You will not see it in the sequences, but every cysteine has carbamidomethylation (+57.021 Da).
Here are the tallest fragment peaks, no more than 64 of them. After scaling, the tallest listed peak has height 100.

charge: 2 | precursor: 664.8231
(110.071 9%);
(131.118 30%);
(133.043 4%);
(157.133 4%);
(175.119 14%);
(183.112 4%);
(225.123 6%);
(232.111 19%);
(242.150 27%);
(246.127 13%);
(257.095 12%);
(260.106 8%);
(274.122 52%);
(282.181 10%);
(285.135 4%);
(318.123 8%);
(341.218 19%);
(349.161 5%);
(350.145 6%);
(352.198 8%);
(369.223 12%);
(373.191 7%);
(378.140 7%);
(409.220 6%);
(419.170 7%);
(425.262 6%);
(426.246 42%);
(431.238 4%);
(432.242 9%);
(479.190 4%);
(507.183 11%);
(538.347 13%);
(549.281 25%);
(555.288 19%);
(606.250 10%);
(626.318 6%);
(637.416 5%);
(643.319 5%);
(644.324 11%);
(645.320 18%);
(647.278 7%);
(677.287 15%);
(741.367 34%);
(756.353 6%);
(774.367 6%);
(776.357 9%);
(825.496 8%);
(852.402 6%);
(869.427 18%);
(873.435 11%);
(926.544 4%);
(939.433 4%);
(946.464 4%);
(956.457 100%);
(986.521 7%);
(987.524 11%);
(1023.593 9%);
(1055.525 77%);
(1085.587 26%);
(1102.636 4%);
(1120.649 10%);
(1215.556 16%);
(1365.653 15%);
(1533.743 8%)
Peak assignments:
175.119,y1 +R
369.223,y3 +PP
426.246,y4 +G
555.288,y5 +E
741.367,y6 +W
869.427,y7 +Q
956.457,y8 +S
1055.525,y9 +V
1215.556,y10 +C
274.122,b2 +IC
373.191,b3 +V
774.367,b6 +SQW
352.198,y3-NH3
409.220,y4-NH3
852.402,y7-NH3
939.433,y8-NH3
756.353,b6-H2O
246.127,a2
232.111,CV-CO internal
260.106,CV internal
133.043,imm C(cam)
Best candidate: ICVSQWEGPPR
How sure: 99%
Close rivals: none
Molecular formula: C58H89N17O17S | Monoisotopic mass: 1327.6343 Da | Precursor error: -2.0 ppm | Cleavages seen: 9 of 10 | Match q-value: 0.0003 | Observed mass: 1327.632 Da

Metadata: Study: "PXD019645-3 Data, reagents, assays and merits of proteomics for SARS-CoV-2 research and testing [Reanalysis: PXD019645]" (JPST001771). The proteins had been digested by trypsin. Source instrument: Orbitrap Fusion Lumos.